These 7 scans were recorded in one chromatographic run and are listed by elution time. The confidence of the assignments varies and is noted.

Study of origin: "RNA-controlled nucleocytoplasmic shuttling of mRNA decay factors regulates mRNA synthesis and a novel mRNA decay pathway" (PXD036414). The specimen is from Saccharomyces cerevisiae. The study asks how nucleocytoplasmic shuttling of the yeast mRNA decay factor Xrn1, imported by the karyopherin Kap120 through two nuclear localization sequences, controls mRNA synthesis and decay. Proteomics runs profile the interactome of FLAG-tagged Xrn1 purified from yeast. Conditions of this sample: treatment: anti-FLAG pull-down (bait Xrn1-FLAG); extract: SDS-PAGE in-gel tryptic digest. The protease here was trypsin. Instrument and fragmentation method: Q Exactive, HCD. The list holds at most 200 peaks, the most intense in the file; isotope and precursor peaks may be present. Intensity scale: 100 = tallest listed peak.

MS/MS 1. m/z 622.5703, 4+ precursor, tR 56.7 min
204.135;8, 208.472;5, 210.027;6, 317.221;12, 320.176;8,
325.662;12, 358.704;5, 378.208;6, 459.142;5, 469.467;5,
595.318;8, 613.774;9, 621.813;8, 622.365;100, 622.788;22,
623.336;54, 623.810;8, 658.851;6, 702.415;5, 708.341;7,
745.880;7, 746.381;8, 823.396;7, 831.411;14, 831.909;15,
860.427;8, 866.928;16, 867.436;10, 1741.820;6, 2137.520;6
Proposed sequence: LKDQQAAAGNSSQDN(deam)KQANTVLGK (0.45); alternatively LKDQQAAAGNSSQ(deam)DNKQANTVLGK (0.20); alternatively LKDQQAAAGNSSQDNKQ(deam)ANTVLGK (0.20)
Protein's organism: Saccharomyces cerevisiae
Fragment matches (top candidate):
- 866.928: y17 2+
- 831.909: y16 2+ isotope
- 831.411: y16 2+
- 317.221: y3
- 867.436: y17 2+ isotope
- 746.381: y14 2+ isotope
- 595.318: b5-H2O
- 204.135: y2
- 745.880: y14 2+
- 378.208: b7 2+
- 658.851: y12 2+
- 702.415: y7

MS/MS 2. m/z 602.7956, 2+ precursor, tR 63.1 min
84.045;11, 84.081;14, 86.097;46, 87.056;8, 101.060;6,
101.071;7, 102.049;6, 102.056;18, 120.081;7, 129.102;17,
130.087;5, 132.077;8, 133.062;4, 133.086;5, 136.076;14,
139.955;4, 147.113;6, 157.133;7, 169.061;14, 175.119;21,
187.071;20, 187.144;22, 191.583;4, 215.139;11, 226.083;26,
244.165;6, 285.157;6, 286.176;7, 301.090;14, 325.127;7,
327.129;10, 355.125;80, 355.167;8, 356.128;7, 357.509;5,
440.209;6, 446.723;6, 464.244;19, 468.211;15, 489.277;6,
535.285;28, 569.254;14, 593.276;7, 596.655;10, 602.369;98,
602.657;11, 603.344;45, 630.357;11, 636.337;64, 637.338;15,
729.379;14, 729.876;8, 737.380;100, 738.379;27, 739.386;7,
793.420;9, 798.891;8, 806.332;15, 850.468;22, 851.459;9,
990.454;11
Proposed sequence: AN(-nh3)GEITTASTTR (0.75)
Fragment matches:
- 737.380: y7
- 355.125: b4
- 636.337: y6
- 86.097: Imm-L/I
- 535.285: y5
- 738.379: y7 isotope
- 226.083: b3
- 850.468: y8
- 187.144: IT-CO internal
- 175.119: y1
- 187.071: GE internal
- 464.244: y4
- 102.056: Imm-E
- 468.211: b5
- 637.338: y6 isotope
- 569.254: b6
- 169.061: b2
- 84.045: Imm-E-H2O
- 215.139: IT internal
- 327.129: a4
- 356.128: b4 isotope
- 739.386: y7 2nd isotope

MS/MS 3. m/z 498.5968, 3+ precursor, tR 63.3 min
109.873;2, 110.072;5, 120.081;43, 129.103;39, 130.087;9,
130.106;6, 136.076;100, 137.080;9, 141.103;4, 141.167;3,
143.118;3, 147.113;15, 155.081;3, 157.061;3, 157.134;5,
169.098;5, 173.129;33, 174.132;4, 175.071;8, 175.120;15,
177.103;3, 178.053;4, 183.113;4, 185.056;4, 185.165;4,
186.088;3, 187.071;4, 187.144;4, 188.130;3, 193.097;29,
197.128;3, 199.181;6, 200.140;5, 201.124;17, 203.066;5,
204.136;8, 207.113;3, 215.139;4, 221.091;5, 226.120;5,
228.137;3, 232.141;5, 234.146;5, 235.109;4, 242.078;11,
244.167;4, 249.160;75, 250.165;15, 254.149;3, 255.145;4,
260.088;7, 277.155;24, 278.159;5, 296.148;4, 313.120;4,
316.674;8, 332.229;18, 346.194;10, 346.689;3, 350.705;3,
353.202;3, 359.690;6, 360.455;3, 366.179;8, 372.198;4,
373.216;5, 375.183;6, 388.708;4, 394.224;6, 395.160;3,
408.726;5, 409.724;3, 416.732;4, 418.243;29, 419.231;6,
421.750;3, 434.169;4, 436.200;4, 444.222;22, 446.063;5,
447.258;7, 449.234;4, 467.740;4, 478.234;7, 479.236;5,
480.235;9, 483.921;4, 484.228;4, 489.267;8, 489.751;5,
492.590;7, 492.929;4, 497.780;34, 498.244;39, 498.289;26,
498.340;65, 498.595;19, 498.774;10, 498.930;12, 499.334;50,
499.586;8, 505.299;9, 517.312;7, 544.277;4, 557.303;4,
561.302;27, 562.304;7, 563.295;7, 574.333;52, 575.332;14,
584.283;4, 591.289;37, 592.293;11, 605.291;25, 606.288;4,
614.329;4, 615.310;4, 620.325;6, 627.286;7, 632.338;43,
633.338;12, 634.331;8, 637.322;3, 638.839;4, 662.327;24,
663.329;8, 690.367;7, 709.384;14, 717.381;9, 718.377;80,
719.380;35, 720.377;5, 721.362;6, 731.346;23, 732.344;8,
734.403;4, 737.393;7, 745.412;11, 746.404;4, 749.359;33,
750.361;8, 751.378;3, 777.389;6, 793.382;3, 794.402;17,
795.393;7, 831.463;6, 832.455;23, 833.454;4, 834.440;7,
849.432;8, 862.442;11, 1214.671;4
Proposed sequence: RGETFASLANDK(cam)K (0.75)
Fragment matches:
- 632.338: y5
- 120.081: Imm-F
- 129.103: y1-H2O
- 591.289: b5
- 749.359: b7
- 561.302: y4
- 662.327: b6
- 731.346: b7-H2O
- 832.455: y7
- 444.222: b4
- 498.595: prec 3+
- 332.229: y2
- 147.113: y1
- 633.338: y5 isotope
- 498.930: prec 3+ isotope
- 592.293: b5 isotope
- 745.412: y6
- 862.442: b8
- 130.087: y1-NH3
- 732.344: b7-H2O isotope
- 316.674: y5 2+
- 634.331: a6
- 750.361: b7 isotope
- 366.179: b7-H2O 2+
- 663.329: b6 isotope
- 447.258: y3
- 562.304: y4 isotope
- 563.295: a5
- 492.590: prec-H2O 3+
- 375.183: b7 2+
- 130.106: y1-H2O isotope
- 419.231: FASL internal
- 721.362: a7
- 373.216: y6 2+
- 833.454: y7 isotope
- 615.310: y5-NH3
- 416.732: y7 2+
- 544.277: y4-NH3
- 492.929: prec-H2O 3+ isotope
- 614.329: y5-H2O
- 296.148: b5 2+

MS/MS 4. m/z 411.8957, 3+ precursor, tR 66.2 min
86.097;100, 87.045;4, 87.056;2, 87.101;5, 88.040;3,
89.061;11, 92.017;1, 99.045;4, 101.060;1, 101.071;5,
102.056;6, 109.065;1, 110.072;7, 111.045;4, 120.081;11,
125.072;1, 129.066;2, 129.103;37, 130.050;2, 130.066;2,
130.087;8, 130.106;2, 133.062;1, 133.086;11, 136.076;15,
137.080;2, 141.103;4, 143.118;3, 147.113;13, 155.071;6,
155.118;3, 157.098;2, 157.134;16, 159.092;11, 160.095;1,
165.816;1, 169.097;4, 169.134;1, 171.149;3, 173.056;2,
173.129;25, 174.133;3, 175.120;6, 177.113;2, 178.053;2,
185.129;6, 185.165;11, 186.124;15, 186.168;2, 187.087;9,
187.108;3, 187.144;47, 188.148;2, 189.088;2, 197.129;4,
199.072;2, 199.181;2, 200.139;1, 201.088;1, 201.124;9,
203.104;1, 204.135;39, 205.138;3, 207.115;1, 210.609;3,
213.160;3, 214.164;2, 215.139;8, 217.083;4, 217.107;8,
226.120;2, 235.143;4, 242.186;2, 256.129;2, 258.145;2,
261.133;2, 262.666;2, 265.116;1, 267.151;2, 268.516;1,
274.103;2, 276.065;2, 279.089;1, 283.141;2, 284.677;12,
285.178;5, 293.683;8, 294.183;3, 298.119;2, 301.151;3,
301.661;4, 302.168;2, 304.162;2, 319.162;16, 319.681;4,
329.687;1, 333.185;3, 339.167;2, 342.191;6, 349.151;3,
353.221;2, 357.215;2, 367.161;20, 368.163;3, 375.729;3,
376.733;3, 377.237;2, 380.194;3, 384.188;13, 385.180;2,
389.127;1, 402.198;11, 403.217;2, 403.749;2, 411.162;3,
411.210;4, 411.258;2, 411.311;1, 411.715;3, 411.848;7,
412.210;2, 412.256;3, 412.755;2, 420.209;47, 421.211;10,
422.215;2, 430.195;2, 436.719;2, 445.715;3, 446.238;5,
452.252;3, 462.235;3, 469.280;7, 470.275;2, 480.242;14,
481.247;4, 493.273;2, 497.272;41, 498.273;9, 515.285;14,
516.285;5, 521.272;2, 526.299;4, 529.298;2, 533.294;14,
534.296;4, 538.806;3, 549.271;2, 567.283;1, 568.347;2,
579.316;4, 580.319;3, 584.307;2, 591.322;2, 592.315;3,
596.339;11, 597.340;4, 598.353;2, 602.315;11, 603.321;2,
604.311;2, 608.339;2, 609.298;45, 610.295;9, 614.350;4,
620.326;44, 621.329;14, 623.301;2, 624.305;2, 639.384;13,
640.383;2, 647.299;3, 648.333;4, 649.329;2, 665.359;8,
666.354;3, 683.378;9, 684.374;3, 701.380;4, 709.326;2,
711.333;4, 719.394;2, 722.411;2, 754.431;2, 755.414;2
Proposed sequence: ESK(cam)LVSLTDGK (0.70)
Fragment matches:
- 86.097: Imm-L/I
- 420.209: y4
- 187.144: LT-CO internal
- 620.326: y6
- 497.272: b4-H2O
- 204.135: y2
- 129.103: y1-H2O
- 173.129: SL-CO internal
- 319.162: y3
- 186.124: y2-H2O
- 533.294: y5
- 621.329: y6 isotope
- 515.285: b4
- 147.113: y1
- 384.188: b3-H2O
- 602.315: y6-H2O
- 596.339: b5-H2O
- 402.198: b3
- 185.165: LV-CO internal
- 421.211: y4 isotope
- 683.378: b6-H2O
- 201.124: SL internal
- 498.273: b4-H2O isotope
- 130.087: y1-NH3
- 215.139: LT internal
- 342.191: b6-H2O 2+
- 102.056: a1
- 516.285: b4 isotope
- 87.101: Imm-L/I isotope
- 217.083: b2
- 197.129: LT-H2O internal
- 534.296: y5 isotope
- 597.340: b5-H2O isotope
- 301.661: y6-H2O 2+
- 701.380: b6
- 614.350: b5
- 174.133: SL-CO internal isotope
- 187.108: y2-NH3
- 210.609: y4 2+
- 205.138: y2 isotope
- 213.160: LV internal
- 88.040: Imm-D
- 301.151: y3-H2O
- 603.321: y6-H2O isotope
- 188.148: LT-CO internal isotope
- 258.145: b4 2+
- 186.168: LV-CO internal isotope
- 422.215: y4 2nd isotope
- 719.394: y7
- 267.151: y5 2+
- 189.088: a2
- 199.072: b2-H2O
- 274.103: TDG internal
- 173.056: DG internal

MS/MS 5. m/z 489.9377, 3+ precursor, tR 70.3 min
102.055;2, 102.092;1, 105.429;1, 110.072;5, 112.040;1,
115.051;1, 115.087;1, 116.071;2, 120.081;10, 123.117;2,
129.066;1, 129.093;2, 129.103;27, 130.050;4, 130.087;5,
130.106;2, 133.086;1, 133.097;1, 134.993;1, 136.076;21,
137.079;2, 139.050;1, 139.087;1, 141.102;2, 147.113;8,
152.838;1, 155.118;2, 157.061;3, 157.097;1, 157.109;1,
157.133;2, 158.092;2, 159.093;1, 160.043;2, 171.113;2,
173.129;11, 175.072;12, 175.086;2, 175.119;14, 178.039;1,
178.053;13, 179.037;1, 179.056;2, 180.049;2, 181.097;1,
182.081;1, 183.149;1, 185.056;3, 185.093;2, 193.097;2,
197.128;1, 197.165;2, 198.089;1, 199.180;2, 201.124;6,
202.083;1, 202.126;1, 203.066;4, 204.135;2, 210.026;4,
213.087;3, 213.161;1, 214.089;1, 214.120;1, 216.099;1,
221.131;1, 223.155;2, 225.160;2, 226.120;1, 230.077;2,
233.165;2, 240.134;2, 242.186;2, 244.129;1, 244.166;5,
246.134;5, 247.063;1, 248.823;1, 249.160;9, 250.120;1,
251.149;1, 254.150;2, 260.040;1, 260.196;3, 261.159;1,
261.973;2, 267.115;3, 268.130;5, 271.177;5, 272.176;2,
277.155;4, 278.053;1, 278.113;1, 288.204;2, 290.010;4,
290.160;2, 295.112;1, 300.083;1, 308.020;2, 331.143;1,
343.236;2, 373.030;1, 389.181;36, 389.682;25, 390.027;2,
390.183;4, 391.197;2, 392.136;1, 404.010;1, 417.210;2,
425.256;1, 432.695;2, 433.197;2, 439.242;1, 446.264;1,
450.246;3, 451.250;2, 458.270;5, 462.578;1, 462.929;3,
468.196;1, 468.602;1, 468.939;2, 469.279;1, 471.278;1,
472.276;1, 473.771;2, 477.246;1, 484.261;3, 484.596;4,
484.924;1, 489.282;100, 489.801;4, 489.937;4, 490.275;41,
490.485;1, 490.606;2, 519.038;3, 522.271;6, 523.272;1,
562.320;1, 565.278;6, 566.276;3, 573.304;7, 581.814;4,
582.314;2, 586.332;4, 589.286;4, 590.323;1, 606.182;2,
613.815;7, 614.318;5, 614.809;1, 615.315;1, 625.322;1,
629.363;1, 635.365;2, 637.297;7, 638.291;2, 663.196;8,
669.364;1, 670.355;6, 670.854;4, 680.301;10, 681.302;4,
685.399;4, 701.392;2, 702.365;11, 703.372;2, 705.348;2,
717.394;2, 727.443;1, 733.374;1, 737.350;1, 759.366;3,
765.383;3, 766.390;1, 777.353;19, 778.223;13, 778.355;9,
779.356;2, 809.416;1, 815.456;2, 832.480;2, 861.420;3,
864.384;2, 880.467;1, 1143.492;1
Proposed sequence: KLFNSLKN(deam)SM(ox)LR (0.99)
Modified residues: deamidation on N8 and oxidation on M10
Molecular formula: C64H110N18O19S
Calculated mass: 1466.7915 Da
Intensity explained: 15%
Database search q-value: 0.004
Protein's organism: Saccharomyces cerevisiae
Fragment matches:
- 175.119: y1
- 120.081: Imm-F
- 637.297: y5
- 573.304: b5-NH3
- 613.815: y10 2+
- 670.355: y11 2+
- 522.271: y4
- 271.177: y2-NH3
- 614.318: y10 2+ isotope
- 458.270: y4-CH4SO
- 489.937: prec 3+
- 484.596: prec-NH3 3+ isotope
- 685.399: b6-H2O
- 670.854: y11 2+ isotope
- 581.814: y10-CH4SO 2+
- 484.261: prec-NH3 3+
- 473.771: b8 2+
- 701.392: y6-CH4SO
- 158.092: y1-NH3
- 582.314: y10-CH4SO 2+ isotope
- 288.204: y2
- 225.160: b2-NH3
- 242.186: b2
- 468.939: prec-CH4SO 3+ isotope
- 590.323: b5
- 468.602: prec-CH4SO 3+
- 523.272: y4 isotope
- 157.109: y1-H2O

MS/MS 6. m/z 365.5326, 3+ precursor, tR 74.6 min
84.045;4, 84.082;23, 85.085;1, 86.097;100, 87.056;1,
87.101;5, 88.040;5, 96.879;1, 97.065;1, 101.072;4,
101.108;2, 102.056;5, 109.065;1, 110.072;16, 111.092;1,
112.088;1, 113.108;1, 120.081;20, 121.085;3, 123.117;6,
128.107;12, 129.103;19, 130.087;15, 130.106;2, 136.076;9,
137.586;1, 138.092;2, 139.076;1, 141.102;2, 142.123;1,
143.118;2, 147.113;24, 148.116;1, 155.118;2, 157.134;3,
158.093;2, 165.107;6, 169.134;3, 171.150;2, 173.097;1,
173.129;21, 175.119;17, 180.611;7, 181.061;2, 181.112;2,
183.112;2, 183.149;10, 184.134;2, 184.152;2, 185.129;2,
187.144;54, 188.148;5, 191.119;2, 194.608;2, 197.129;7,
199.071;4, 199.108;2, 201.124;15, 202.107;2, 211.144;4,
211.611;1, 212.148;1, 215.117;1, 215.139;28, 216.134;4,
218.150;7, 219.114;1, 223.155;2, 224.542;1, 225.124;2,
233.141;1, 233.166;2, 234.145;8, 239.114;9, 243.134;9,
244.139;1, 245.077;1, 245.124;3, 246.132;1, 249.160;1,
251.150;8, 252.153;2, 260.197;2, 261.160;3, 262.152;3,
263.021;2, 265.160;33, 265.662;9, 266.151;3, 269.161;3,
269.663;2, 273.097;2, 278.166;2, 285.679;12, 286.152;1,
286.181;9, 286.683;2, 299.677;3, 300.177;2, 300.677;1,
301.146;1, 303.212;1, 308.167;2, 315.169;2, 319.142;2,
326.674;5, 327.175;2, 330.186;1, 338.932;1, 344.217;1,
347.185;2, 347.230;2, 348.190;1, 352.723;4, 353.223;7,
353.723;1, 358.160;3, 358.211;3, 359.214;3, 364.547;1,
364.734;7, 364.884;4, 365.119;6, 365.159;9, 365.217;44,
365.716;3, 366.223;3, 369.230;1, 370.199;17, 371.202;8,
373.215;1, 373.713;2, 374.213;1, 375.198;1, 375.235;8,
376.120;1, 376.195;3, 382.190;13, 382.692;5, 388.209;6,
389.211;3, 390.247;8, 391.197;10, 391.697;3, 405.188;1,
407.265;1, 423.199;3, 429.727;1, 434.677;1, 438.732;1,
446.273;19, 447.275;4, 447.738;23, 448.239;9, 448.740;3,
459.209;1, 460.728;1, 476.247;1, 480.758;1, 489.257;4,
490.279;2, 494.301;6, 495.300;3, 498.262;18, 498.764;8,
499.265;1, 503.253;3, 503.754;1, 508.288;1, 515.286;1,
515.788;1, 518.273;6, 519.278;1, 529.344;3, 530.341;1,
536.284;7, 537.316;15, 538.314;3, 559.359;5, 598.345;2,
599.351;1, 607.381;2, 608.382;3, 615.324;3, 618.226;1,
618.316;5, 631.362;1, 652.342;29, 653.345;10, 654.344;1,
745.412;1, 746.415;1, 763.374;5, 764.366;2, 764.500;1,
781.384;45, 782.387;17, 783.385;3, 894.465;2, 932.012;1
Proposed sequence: VTLEDFSKR (0.98)
Modified residues: none
Molecular formula: C48H79N13O16
Calculated mass: 1093.5768 Da
Intensity explained: 50%
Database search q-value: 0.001
Protein's organism: Saccharomyces cerevisiae
Peptide ends: one end was not made by the enzyme
Fragment matches:
- 86.097: Imm-L/I
- 187.144: TL-CO internal
- 781.384: y6
- 652.342: y5
- 215.139: TL internal
- 447.738: y7 2+
- 84.082: Imm-K-NH3
- 173.129: a2
- 120.081: Imm-F
- 498.262: y8 2+
- 175.119: y1
- 782.387: y6 isotope
- 201.124: b2
- 537.316: y4
- 382.190: y6-H2O 2+
- 391.197: y6 2+
- 653.345: y5 isotope
- 448.239: y7 2+ isotope
- 243.134: LE internal
- 498.764: y8 2+ isotope
- 390.247: y3
- 197.129: TL-H2O internal
- 88.040: Imm-D
- 382.692: y6-H2O 2+ isotope
- 102.056: Imm-E
- 326.674: y5 2+
- 188.148: TL-CO internal isotope
- 763.374: y6-H2O
- 87.101: Imm-L/I isotope
- 216.134: SK internal
- 489.257: y8-H2O 2+
- 84.045: Imm-E-H2O
- 391.697: y6 2+ isotope
- 121.085: Imm-F isotope
- 358.160: LED internal
- 269.161: y4 2+
- 783.385: y6 2nd isotope
- 448.740: y7 2+ 2nd isotope
- 764.366: y6-NH3
- 894.465: y7
- 158.093: y1-NH3
- 327.175: y5 2+ isotope
- 269.663: y4 2+ isotope
- 183.112: b2-H2O
- 225.124: LE-H2O internal
- 101.108: Imm-K
- 654.344: y5 2nd isotope
- 499.265: y8 2+ 2nd isotope
- 373.215: y3-NH3
- 459.209: TLED internal
- 303.212: y2
- 245.077: ED internal
- 112.088: Imm-R-NH3
- 244.139: LE internal isotope
- 438.732: y7-H2O 2+
- 85.085: Imm-K-NH3 isotope

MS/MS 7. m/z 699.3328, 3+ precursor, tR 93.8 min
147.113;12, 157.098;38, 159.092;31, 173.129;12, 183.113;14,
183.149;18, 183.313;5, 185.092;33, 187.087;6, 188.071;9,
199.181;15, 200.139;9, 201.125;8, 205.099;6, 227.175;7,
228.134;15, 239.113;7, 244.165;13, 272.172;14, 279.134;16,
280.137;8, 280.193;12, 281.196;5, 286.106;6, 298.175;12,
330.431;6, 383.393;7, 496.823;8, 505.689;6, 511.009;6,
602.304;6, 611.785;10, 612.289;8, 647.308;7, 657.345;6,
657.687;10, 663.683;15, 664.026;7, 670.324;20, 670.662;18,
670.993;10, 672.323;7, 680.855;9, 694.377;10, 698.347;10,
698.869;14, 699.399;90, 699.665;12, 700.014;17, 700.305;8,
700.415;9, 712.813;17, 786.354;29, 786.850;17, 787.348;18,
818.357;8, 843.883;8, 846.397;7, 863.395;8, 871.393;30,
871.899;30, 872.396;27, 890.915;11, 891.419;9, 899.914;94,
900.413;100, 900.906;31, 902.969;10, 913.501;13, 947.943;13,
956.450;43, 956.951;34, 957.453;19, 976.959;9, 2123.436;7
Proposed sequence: SPLGGIFSDIEH(cam)NHC(cam)VEK (0.25); alternatively SPLGGIFSDIE(cam)HNHC(cam)VEK (0.10)
Fragment matches (top candidate):
- 900.413: y15 2+ isotope
- 899.914: y15 2+
- 956.450: y16 2+
- 157.098: a2
- 956.951: y16 2+ isotope
- 185.092: b2
- 871.393: y14 2+
- 871.899: y14 2+ isotope
- 786.354: y6
- 872.396: y14 2+ 2nd isotope
- 670.324: y17 3+
- 957.453: y16 2+ 2nd isotope
- 670.662: y17 3+ isotope
- 712.813: y11 2+
- 228.134: LGG internal
- 947.943: y16-NH3 2+
- 298.175: b3
- 147.113: y1
- 890.915: y15-H2O 2+
- 611.785: y9 2+
- 670.993: y17 3+ 2nd isotope
- 891.419: y15-H2O 2+ isotope
- 612.289: y9 2+ isotope
- 672.323: y5